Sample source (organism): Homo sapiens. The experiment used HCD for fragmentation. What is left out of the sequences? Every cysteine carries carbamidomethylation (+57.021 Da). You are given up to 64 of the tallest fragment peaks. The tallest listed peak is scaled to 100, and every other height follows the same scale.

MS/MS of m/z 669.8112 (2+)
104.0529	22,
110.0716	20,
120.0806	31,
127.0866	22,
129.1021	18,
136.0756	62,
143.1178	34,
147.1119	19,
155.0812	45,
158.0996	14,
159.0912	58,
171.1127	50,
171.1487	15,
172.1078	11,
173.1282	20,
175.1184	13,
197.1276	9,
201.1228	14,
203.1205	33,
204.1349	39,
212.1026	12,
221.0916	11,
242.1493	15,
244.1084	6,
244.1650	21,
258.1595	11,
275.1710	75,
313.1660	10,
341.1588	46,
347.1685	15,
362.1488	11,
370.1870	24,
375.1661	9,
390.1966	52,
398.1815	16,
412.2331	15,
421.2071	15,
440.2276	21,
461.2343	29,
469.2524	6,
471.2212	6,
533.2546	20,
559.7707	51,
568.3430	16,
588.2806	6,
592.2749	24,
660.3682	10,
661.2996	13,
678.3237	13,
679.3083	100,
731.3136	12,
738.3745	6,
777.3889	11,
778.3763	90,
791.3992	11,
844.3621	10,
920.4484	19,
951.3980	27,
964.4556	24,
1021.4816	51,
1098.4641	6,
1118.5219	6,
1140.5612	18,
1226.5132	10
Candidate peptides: {"YGPGWVSMAN[Deamidated]AGK": "99%"}
PTMs: deamidation on N10
Theoretical neutral mass: 1337.6074 Da
Share of listed intensity explained: 62%
Cleavages seen: 12 of 12
Source protein: Peptidyl-prolyl cis-trans isomerase B (PPIB, P23284)
Taxon: Homo sapiens
Measured neutral mass: 1337.608 Da
Order taken from the database: none
What each peak is:
104.0529	22 [immonium M],
110.0716	20 [unassigned],
120.0806	31 [unassigned],
127.0866	22 [GP-CO internal],
129.1021	18 [y1-H2O],
136.0756	62 [immonium Y],
143.1178	34 [unassigned],
147.1119	19 [y1],
155.0812	45 [GP internal],
158.0996	14 [unassigned],
159.0912	58 [immonium W],
171.1127	50 [unassigned],
171.1487	15 [unassigned],
172.1078	11 [unassigned],
173.1282	20 [unassigned],
175.1184	13 [unassigned],
197.1276	9 [unassigned],
201.1228	14 [unassigned],
203.1205	33 [unassigned],
204.1349	39 [y2],
212.1026	12 [GPG internal],
221.0916	11 [b2],
242.1493	15 [unassigned],
244.1084	6 [GW internal],
244.1650	21 [unassigned],
258.1595	11 [unassigned],
275.1710	75 [y3],
313.1660	10 [unassigned],
341.1588	46 [PGW internal],
347.1685	15 [a4],
362.1488	11 [unassigned],
370.1870	24 [unassigned],
375.1661	9 [b4],
390.1966	52 [y4],
398.1815	16 [GPGW internal],
412.2331	15 [unassigned],
421.2071	15 [unassigned],
440.2276	21 [PGWV internal],
461.2343	29 [y5],
469.2524	6 [unassigned],
471.2212	6 [unassigned],
533.2546	20 [unassigned],
559.7707	51 [y11(2+)],
568.3430	16 [unassigned],
588.2806	6 [y12(2+)],
592.2749	24 [y6],
660.3682	10 [unassigned],
661.2996	13 [p-NH3(2+)],
678.3237	13 [unassigned],
679.3083	100 [y7],
731.3136	12 [unassigned],
738.3745	6 [unassigned],
777.3889	11 [unassigned],
778.3763	90 [y8],
791.3992	11 [unassigned],
844.3621	10 [unassigned],
920.4484	19 [unassigned],
951.3980	27 [unassigned],
964.4556	24 [y9],
1021.4816	51 [y10],
1098.4641	6 [unassigned],
1118.5219	6 [y11],
1140.5612	18 [unassigned],
1226.5132	10 [unassigned]